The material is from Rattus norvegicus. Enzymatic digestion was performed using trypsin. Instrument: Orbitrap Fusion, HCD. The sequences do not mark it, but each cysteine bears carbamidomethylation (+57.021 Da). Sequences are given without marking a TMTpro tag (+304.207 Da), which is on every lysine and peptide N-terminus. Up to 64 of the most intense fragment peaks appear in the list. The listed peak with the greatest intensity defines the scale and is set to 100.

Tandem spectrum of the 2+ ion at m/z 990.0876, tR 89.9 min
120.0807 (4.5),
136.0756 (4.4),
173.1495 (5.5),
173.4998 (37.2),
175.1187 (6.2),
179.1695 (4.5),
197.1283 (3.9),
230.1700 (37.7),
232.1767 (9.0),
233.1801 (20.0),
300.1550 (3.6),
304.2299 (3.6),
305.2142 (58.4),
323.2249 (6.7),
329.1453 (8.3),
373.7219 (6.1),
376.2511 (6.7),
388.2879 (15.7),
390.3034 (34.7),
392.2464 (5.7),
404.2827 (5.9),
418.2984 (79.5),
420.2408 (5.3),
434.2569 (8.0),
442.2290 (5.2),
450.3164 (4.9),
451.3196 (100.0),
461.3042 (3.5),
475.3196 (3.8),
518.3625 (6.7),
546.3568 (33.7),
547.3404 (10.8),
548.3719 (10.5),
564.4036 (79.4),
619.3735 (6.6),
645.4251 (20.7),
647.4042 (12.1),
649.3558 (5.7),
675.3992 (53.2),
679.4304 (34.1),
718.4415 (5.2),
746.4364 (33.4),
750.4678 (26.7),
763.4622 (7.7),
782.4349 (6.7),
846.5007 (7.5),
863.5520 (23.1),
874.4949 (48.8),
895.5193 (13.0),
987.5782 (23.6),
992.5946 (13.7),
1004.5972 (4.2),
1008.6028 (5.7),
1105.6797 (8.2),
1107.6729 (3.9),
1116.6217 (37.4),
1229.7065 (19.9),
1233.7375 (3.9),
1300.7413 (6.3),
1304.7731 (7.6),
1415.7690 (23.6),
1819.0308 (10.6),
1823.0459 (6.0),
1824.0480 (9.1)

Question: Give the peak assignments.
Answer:
y1: 451.3196
y2: 564.4036
y3: 679.4304
y4: 750.4678
y5: 863.5520
y6: 992.5946
y7: 1105.6797
y8: 1233.7375
y9: 1304.7731
b1: 418.2984
b2: 546.3568
b3: 675.3992
b4: 746.4364
b5: 874.4949
b6: 987.5782
b7: 1116.6217
b8: 1229.7065
b9: 1300.7413
b10: 1415.7690
a1: 390.3034
a2: 518.3625
a3: 647.4042
a4: 718.4415
a5: 846.5007
internal-LAD: 300.1550
internal-QEA: 329.1453
internal-EAQL: 442.2290
tag ion: 305.2142

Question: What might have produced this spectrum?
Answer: LQEAQLELADIK (0.99)

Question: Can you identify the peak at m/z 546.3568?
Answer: m/z 546.3568 is due to b2, that is, the first 2 residues (LQ), charge 1+.

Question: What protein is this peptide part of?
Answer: Protein phosphatase 1 regulatory subunit (Ppp1r12b, A6ICC9), residues 895 to 906.

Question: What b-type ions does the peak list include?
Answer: b1, b2, b3, b4, b5, b6, b7, b8, b9 and b10.